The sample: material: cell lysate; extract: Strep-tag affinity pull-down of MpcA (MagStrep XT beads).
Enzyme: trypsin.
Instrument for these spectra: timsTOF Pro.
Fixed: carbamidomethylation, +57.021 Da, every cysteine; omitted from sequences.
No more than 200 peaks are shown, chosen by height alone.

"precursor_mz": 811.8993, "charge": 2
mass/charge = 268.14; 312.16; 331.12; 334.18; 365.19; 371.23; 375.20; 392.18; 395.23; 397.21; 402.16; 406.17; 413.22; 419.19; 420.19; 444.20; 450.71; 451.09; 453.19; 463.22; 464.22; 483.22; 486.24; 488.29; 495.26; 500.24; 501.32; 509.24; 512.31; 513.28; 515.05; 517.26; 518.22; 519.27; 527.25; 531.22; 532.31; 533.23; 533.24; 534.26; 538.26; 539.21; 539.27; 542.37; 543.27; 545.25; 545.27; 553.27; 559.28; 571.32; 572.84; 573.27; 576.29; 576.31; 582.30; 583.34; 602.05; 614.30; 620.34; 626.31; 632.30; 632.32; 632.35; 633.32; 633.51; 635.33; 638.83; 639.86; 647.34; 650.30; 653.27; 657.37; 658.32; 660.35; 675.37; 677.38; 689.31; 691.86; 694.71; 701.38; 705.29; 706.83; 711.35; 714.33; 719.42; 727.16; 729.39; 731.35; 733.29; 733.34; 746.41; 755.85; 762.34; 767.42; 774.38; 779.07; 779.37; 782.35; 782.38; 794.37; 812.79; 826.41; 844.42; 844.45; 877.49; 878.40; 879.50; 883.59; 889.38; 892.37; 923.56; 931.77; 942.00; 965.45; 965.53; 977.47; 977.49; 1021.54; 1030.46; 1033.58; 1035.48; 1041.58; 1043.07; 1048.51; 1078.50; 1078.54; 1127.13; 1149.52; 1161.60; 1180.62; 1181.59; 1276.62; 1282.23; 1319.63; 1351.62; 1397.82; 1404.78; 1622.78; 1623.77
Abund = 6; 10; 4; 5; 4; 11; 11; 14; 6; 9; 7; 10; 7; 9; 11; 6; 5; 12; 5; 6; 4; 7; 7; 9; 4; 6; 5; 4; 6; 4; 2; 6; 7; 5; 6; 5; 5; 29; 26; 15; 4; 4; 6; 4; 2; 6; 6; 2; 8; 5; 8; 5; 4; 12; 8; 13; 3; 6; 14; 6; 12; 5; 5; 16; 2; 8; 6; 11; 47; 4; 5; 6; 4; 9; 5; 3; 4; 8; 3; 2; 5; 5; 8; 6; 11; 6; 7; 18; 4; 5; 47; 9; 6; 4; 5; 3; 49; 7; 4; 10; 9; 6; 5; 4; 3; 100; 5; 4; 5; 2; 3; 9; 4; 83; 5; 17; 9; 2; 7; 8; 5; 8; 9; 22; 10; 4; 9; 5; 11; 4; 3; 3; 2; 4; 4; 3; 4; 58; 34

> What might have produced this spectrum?
ISAGDTLWFVNDER
Certainty: 0.99

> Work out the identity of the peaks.
int(SAGD) at 331.12 | y3-NH3 at 402.16 | y3 at 419.19 | b5 at 444.20 | y7 2+ at 483.22 | a6 at 517.26 | b6-H2O at 527.25 | y4 at 533.23 | b6 at 545.25 | y5-H2O at 614.30 | y5 at 632.30 | y6-NH3 at 762.34 | y6 at 779.37 | b8-H2O at 826.41 | b8 at 844.42 | y7 at 965.45 | y8 at 1078.54 | b12 at 1319.63 | y11 at 1351.62 | precursor at 1622.78

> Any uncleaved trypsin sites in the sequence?
Missed cleavages: none.

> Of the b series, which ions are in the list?
b5, b6, b8 and b12.

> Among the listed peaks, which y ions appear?
y3, y4, y5, y6, y7, y8 and y11.